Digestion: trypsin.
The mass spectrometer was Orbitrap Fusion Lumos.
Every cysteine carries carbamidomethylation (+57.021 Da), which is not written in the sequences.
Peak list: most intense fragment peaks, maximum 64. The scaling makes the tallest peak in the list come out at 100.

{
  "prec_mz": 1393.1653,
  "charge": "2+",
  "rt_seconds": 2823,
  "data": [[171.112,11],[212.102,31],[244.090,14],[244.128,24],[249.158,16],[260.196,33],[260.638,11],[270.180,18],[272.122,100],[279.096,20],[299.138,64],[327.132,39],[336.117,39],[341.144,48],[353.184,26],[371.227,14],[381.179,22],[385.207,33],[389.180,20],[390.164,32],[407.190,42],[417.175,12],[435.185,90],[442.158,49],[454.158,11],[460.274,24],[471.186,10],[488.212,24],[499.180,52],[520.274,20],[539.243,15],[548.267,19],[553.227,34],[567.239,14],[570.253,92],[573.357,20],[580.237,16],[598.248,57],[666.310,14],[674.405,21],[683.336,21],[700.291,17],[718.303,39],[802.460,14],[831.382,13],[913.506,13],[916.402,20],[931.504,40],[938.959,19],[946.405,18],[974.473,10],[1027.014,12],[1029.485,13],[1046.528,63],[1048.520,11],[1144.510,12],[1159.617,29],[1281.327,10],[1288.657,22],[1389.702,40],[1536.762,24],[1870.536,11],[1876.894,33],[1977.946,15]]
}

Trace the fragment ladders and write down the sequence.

The 2+ precursor ion, m/z 1393.1653, has neutral mass 2784.316 Da.

y ions read from the C-terminal end; the starting point is water plus a proton (19.018):
y2 260.196: +241.178 = perhaps K + L/I (order unknown)
y4 460.274: +200.078 = perhaps A + E (order unknown)
y5 573.357: +113.083 = L/I
y6 674.405: +101.048 = T
y7 802.460: +128.055 = Q
y8 931.504: +129.044 = E
y9 1046.528: +115.024 = D
y10 1159.617: +113.089 = L/I
y11 1288.657: +129.040 = E
y12 1389.702: +101.045 = T
y13 1536.762: +147.060 = F
y ion 1876.894: +340.132 = a gap (residues unknown)
y ion 1977.946: +101.052 = T
MH+ minus the last y ion: 807.38 = a gap (residues unknown)

b ladder (N-terminus first), start = proton (1.007):
b2 327.132: +326.125 = maybe Y + Y
b3 442.158: +115.026 = D
b4 499.180: +57.022 = G
b5 598.248: +99.068 = V

Joining the ladders at b 598.248 and y 1977.946: 210.14 = perhaps L/I + P (order unknown)

That gives <326.125>DGV<210.14>T<340.132>FTELDEQTL<200.078><241.178>; these steps do not settle the rest. I and L are not distinguished.

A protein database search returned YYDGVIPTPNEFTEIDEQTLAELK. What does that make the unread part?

- YY: calculated 326.127, observed 326.125
- IP: calculated 210.137, observed 210.14
- PNE: calculated 340.138, observed 340.132
- AE: calculated 200.080, observed 200.078
- LK: calculated 241.179, observed 241.178
The whole peptide comes to 2784.338 Da, against 2784.316 measured.

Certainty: high
Fragment assignments: 260.196 y2+; 460.274 y4+; 573.357 y5+; 674.405 y6+; 802.460 y7+; 931.504 y8+; 1046.528 y9+; 1159.617 y10+; 1288.657 y11+; 1389.702 y12+; 1536.762 y13+; 1876.894 y16+; 938.959 y16++; 1977.946 y17+; 327.132 b2+; 442.158 b3+; 499.180 b4+; 598.248 b5+; 371.227 y3-H2O+; 1029.485 y18-NH3++; 580.237 b5-H2O+; 299.138 a2+; 471.186 a4+; 570.253 a5+; 212.102 PN internal; 244.090 NE internal; 270.180 GVI internal; 272.122 DGV internal; 279.096 YD internal; 336.117 YDG internal; 341.144 PNE internal; 385.207 DGVI internal; 435.185 YDGV internal; 488.212 PNEF internal; 539.243 PTPNE internal; 718.303 PNEFTE internal